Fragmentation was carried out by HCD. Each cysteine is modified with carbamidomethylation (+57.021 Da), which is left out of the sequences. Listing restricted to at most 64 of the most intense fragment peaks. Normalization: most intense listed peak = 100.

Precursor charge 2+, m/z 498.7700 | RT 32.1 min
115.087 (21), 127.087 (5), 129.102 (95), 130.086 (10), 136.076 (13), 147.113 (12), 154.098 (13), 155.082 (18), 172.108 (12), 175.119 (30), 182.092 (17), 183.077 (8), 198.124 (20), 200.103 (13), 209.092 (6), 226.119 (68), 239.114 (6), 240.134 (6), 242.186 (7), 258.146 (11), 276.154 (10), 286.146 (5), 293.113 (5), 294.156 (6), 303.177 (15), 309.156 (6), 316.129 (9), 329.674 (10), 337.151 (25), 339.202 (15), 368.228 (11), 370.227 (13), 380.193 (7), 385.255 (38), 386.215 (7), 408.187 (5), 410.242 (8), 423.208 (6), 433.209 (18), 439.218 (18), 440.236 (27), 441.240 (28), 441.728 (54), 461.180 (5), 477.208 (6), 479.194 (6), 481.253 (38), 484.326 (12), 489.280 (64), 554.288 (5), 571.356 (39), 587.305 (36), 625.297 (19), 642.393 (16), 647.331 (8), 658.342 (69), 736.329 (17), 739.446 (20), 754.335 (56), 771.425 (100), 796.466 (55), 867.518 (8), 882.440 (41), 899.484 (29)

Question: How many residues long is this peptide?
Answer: 8 residues in total.

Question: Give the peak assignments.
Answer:
- y1 +R, 175.12
- y2 +Q, 303.18
- y3 +H, 440.24
- y4 +F, 587.31
- y4++, 294.16
- y5 +A, 658.34
- y5++, 329.67
- y6 +L, 771.43
- y6++, 386.22
- y7 +Q, 899.48
- b2 +PQ, 226.12
- b3 +L, 339.20
- b4 +A, 410.24
- y3-NH3, 423.21
- y7-NH3++, 441.73
- b2-NH3, 209.09
- a2, 198.12

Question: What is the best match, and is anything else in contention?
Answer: PQLAFHQR
Confidence: probable

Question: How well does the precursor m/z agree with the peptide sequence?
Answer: Compared with the calculated m/z (498.7723), the error amounts to -4.7 ppm.

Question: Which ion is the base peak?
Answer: The ion y6 gives the peak at m/z 771.425; it corresponds to the last 6 residues (LAFHQR), charge 1+.

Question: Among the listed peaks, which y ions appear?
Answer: y1, y2, y3, y4, y5, y6 and y7.